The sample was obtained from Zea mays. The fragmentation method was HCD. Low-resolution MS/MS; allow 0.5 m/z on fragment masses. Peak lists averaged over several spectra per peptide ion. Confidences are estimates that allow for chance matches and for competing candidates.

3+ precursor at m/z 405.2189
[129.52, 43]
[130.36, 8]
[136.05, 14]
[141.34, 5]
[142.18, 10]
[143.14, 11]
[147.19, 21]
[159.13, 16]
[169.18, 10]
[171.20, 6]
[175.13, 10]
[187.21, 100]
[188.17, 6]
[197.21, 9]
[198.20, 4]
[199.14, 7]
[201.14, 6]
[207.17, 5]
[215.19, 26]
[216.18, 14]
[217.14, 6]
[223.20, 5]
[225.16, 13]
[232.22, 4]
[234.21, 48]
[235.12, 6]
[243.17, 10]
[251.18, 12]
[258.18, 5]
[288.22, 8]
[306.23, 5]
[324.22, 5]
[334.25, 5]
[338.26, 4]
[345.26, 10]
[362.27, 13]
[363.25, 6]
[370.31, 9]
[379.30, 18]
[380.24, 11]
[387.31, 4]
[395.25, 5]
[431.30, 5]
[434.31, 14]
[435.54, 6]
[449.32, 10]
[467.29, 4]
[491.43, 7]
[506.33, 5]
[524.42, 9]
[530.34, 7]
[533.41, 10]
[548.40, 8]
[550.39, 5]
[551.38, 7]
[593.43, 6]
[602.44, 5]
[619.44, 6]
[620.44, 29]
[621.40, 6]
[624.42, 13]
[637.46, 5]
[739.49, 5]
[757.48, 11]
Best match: TLELHSVAESK (prob. 0.99)
Mods: none
Molecular formula: C52H88N14O19
Monoisotopic mass: 1212.6350 Da
Explained intensity: 44%
Bonds covered: 7 of 10
Stretches of unproven order: T1-L2, E3-L4, A8-E9
Peak annotations:
[129.52, 43] ?
[130.36, 8] ?
[136.05, 14] ?
[141.34, 5] ?
[142.18, 10] ?
[143.14, 11] ?
[147.19, 21] y(1)
[159.13, 16] ?
[169.18, 10] ?
[171.20, 6] ?
[175.13, 10] ?
[187.21, 100] a(2)
[188.17, 6] ?
[197.21, 9] b(2)-H2O
[198.20, 4] ?
[199.14, 7] ?
[201.14, 6] ?
[207.17, 5] ?
[215.19, 26] b(2)
[216.18, 14] ?
[217.14, 6] ?
[223.20, 5] ?
[225.16, 13] ?
[232.22, 4] ?
[234.21, 48] y(2)
[235.12, 6] ?
[243.17, 10] ?
[251.18, 12] ?
[258.18, 5] ?
[288.22, 8] ?
[306.23, 5] ?
[324.22, 5] ?
[334.25, 5] ?
[338.26, 4] ?
[345.26, 10] y(3)-H2O
[362.27, 13] ?
[363.25, 6] ?
[370.31, 9] y(7)-H2O^2
[379.30, 18] y(7)^2
[380.24, 11] ?
[387.31, 4] ?
[395.25, 5] ?
[431.30, 5] ?
[434.31, 14] y(4)
[435.54, 6] ?
[449.32, 10] ?
[467.29, 4] ?
[491.43, 7] ?
[506.33, 5] ?
[524.42, 9] ?
[530.34, 7] ?
[533.41, 10] y(5)
[548.40, 8] ?
[550.39, 5] ?
[551.38, 7] ?
[593.43, 6] ?
[602.44, 5] y(6)-H2O
[619.44, 6] ?
[620.44, 29] y(6)
[621.40, 6] y(6) isotope
[624.42, 13] ?
[637.46, 5] ?
[739.49, 5] y(7)-H2O
[757.48, 11] y(7)